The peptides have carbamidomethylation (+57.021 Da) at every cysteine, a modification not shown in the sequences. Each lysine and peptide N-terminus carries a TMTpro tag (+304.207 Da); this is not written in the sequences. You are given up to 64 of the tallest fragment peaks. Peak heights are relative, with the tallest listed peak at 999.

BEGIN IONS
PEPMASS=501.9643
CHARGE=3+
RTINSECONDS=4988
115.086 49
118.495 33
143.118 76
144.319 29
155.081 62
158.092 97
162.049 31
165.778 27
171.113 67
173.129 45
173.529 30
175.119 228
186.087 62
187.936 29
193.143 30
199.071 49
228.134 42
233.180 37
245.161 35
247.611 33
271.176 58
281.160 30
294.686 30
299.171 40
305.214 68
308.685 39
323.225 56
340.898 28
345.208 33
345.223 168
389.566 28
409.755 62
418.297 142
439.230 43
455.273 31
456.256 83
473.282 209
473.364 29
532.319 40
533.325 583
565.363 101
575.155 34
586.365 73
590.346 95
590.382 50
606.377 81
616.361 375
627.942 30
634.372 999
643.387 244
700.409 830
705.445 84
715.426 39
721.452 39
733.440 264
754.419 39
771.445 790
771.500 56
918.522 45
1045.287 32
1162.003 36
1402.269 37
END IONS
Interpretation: LDTVAGGLQGLR [high, 99%]
Modified residues: only the fixed ones
Theoretical neutral mass: 1502.8741 Da
Precursor error: -2.0 ppm
Bond coverage: 10 of 11
Protein: EMILIN-1 (EMILIN1, Q9Y6C2)
Observed mass: 1502.871 Da
Residues whose order the peaks leave open: G10-L11
Identified fragments:
- y1, 175.12
- y3, 345.22
- y4, 473.28
- y5, 586.37
- y6, 643.39
- y7, 700.41
- y8, 771.45
- b1, 418.30
- b2, 533.33
- b3, 634.37
- b4, 733.44
- b7, 918.52
- y1-NH3, 158.09
- y2-NH3, 271.18
- y4-H2O, 455.27
- y4-NH3, 456.26
- y8-NH3, 754.42
- b3-H2O, 616.36
- b4-H2O, 715.43
- a3, 606.38
- a4, 705.45
- internal-VA-CO, 143.12
- internal-VA, 171.11
- internal-QG, 186.09
- internal-VAG, 228.13
- internal-GLQ, 299.17
- cleaved tag, 305.21

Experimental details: Sample source (organism): Homo sapiens. Cleavage enzyme: trypsin. Peptides were fragmented with HCD and the spectra were recorded on Orbitrap Exploris 480.